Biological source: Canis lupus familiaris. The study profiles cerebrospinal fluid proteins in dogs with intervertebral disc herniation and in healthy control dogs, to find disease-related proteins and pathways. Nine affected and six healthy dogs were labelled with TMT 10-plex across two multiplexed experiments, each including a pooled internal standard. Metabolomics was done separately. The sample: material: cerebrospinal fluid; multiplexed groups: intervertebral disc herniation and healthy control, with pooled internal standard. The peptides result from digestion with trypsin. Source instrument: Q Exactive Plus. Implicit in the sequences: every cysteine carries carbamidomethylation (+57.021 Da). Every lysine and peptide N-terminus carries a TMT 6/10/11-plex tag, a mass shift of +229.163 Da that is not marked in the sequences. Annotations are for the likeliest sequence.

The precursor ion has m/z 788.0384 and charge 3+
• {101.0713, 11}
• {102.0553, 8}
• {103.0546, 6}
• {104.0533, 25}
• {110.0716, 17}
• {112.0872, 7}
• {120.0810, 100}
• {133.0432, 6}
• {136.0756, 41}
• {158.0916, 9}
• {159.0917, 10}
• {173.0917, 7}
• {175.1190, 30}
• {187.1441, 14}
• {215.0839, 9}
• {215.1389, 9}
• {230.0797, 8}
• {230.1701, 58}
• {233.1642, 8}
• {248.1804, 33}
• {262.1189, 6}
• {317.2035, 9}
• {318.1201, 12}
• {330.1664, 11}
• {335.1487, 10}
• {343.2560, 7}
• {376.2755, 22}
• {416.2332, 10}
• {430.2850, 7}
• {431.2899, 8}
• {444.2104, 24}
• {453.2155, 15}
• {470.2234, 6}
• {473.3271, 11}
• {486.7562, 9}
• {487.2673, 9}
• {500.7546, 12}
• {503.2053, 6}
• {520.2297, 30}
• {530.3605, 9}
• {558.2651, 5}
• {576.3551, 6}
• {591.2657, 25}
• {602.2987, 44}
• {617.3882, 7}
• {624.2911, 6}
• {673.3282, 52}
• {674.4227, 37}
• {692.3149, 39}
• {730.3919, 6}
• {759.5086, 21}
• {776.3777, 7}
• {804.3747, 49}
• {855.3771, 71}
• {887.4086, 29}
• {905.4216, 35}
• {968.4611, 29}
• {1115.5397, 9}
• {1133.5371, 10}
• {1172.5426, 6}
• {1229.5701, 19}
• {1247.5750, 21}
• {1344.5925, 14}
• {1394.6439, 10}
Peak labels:
- 175.1190: y(1)
- 335.1487: y(2)
- 520.2297: y(4)
- 591.2657: y(5)
- 692.3149: y(6)
- 855.3771: y(7)
- 968.4611: y(8)
- 1115.5397: y(9)
- 558.2651: y(9)²⁺
- 1172.5426: y(10)
- 1229.5701: y(11)
- 1344.5925: y(12)
- 416.2332: b(2)
- 487.2673: b(3)
- 602.2987: b(4)
- 673.3282: b(5)
- 804.3747: b(6)
- 905.4216: b(7)
- 1133.5371: b(9)
- 1247.5750: b(11)
- 1394.6439: b(12)
- 158.0916: y(1)-NH3
- 318.1201: y(2)-NH3
- 503.2053: y(4)-NH3
- 887.4086: b(7)-H2O
- 776.3777: a(6)
- 173.0917: internal TA
- 187.1441: internal TL-CO
- 215.1389: internal TL
- 262.1189: internal GGF
- 330.1664: internal TLD
- 101.0713: Q immonium
- 102.0553: E immonium
- 104.0533: M immonium
- 112.0872: R-NH3 immonium
- 120.0810: F immonium
- 133.0432: C(cam) immonium
- 136.0756: Y immonium
- 230.1701: whole tag
Best match: GEADAMTLDGGFIYTAGQCR
Confidence: almost certain, 99%
Mods: only the fixed ones; Calculated mass: 2361.0932 Da; Intensity explained: 74%; Backbone bonds with an ion: 17 of 19; Neutral mass: 2361.093 Da